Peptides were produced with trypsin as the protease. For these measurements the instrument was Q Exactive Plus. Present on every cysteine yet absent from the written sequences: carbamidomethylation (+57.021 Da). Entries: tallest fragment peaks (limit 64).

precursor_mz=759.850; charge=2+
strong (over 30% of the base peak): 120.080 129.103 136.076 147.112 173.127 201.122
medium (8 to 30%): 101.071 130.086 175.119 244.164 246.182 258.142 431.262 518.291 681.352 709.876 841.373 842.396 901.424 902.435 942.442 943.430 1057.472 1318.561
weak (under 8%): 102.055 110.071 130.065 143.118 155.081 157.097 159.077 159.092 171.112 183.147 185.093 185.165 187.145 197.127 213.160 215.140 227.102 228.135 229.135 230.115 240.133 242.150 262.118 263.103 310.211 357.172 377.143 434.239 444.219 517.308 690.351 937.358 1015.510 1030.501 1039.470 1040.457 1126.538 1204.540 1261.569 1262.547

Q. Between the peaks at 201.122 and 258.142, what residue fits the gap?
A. Gap of 57.020 observed, consistent with residue mass 57.021 for glycine (G).

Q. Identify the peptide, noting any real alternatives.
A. SLGGFDTCYSGQVK (0.99)

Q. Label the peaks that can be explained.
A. 101.071 Q immonium | 120.080 F immonium | 129.103 y1-H2O | 130.086 y1-NH3 | 136.076 Y immonium | 143.118 internal LG-CO | 147.112 y1 | 171.112 internal LG | 173.127 a2 | 201.122 b2 | 228.135 internal QV | 240.133 b3-H2O | 246.182 y2 | 258.142 b3 | 262.118 internal GGF | 263.103 internal FD | 377.143 internal GGFD | 431.262 y4 | 444.219 b5-H2O | 518.291 y5 | 681.352 y6 | 841.373 y7 | 942.442 y8 | 1039.470 y9-H2O | 1057.472 y9 | 1204.540 y10 | 1261.569 y11 | 1318.561 y12

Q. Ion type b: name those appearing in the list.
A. b2 and b3.

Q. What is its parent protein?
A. Eukaryotic aspartyl protease family protein (MOJ9.20, F4K5B9), residues 367 to 380 (shared; other genes: 2).